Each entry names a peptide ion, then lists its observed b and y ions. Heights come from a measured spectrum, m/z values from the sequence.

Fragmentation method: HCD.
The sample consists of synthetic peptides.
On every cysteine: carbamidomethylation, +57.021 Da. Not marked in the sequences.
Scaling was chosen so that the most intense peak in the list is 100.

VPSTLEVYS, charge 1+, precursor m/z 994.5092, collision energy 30
x=197.128 y=11 <b2>,
x=269.113 y=3 <y2>,
x=284.160 y=8 <b3>,
x=385.208 y=12 <b4>,
x=498.292 y=15 <b5>,
x=627.335 y=100 <b6>,
x=726.403 y=29 <b7>,
x=889.467 y=5 <b8>,
x=895.441 y=4 <y8>

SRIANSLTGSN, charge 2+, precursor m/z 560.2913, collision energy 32
x=133.061 y=100 <y1>,
x=220.093 y=44 <y2>,
x=244.140 y=6 <b2>,
x=277.114 y=16 <y3>,
x=315.172 y=7 <b6^2>,
x=357.224 y=4 <b3>,
x=378.162 y=22 <y4>,
x=422.238 y=15 <b8^2>,
x=428.262 y=11 <b4>,
x=450.749 y=4 <b9^2>,
x=491.246 y=2 <y5>,
x=494.265 y=2 <b10^2>,
x=542.305 y=20 <b5>,
x=629.337 y=54 <b6>,
x=742.421 y=74 <b7>,
x=843.468 y=62 <b8>,
x=900.490 y=44 <b9>,
x=987.522 y=38 <b10>

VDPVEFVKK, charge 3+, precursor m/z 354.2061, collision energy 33
x=147.113 y=74 <y1>,
x=215.103 y=57 <b2>,
x=275.208 y=100 <y2>,
x=312.155 y=13 <b3>,
x=374.276 y=29 <y3>,
x=375.231 y=11 <y6^2>,
x=423.758 y=22 <y7^2>,
x=521.345 y=51 <y4>,
x=650.387 y=94 <y5>,
x=749.456 y=56 <y6>

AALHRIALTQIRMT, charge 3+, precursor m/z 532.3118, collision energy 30
x=120.066 y=9 <y1>,
x=143.081 y=16 <b2>,
x=251.106 y=1 <y2>,
x=256.166 y=3 <b3>,
x=275.166 y=9 <b5^2>,
x=331.708 y=17 <b6^2>,
x=367.227 y=45 <b7^2>,
x=375.202 y=7 <y6^2>,
x=393.224 y=4 <b4>,
x=407.207 y=8 <y3>,
x=423.769 y=23 <b8^2>,
x=474.293 y=8 <b9^2>,
x=520.291 y=23 <y4>,
x=538.322 y=5 <b10^2>,
x=549.326 y=5 <b5>,
x=601.856 y=23 <y10^2>,
x=648.350 y=28 <y5>,
x=670.385 y=100 <y11^2>,
x=672.915 y=3 <b12^2>,
x=726.927 y=81 <y12^2>,
x=733.447 y=11 <b7>,
x=749.397 y=39 <y6>,
x=762.446 y=13 <y13^2>,
x=846.531 y=8 <b8>,
x=862.482 y=16 <y7>,
x=933.519 y=7 <y8>,
x=1046.603 y=3 <y9>

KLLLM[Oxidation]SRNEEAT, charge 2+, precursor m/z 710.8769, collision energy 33
x=120.066 y=43 <y1>,
x=191.103 y=29 <y2>,
x=242.186 y=71 <b2>,
x=355.270 y=71 <b3>,
x=468.354 y=33 <b4>,
x=486.787 y=5 <b8^2>,
x=551.308 y=29 <b9^2>,
x=615.829 y=100 <b10^2>,
x=651.348 y=76 <b11^2>,
x=719.332 y=14 <y6>,
x=806.364 y=52 <y7>,
x=953.399 y=52 <y8>,
x=1066.483 y=57 <y9>,
x=1179.567 y=67 <y10>,
x=1230.651 y=5 <b10>,
x=1292.651 y=19 <y11>

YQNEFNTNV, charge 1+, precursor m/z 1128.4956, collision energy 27
x=292.129 y=48 <b2>,
x=406.172 y=37 <b3>,
x=447.220 y=22 <y4>,
x=535.215 y=100 <b4>,
x=594.288 y=28 <y5>,
x=682.283 y=83 <b5>,
x=796.326 y=60 <b6>,
x=837.374 y=32 <y7>,
x=897.374 y=64 <b7>,
x=1011.417 y=33 <b8>

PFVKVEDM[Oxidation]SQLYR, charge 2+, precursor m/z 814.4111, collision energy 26
x=175.119 y=32 <y1>,
x=245.128 y=96 <b2>,
x=338.182 y=11 <y2>,
x=344.197 y=71 <b3>,
x=451.266 y=8 <y3>,
x=472.292 y=40 <b4>,
x=571.360 y=48 <b5>,
x=579.325 y=3 <y4>,
x=642.816 y=47 <y10^2>,
x=666.357 y=11 <y5>,
x=692.350 y=77 <y11^2>,
x=700.403 y=20 <b6>,
x=765.885 y=31 <y12^2>,
x=813.392 y=100 <y6>,
x=815.430 y=87 <b7>,
x=928.419 y=29 <y7>,
x=962.465 y=4 <b8>,
x=1057.462 y=91 <y8>,
x=1156.530 y=99 <y9>,
x=1177.556 y=4 <b10>,
x=1284.625 y=45 <y10>,
x=1290.640 y=7 <b11>,
x=1383.694 y=13 <y11>,
x=1453.703 y=8 <b12>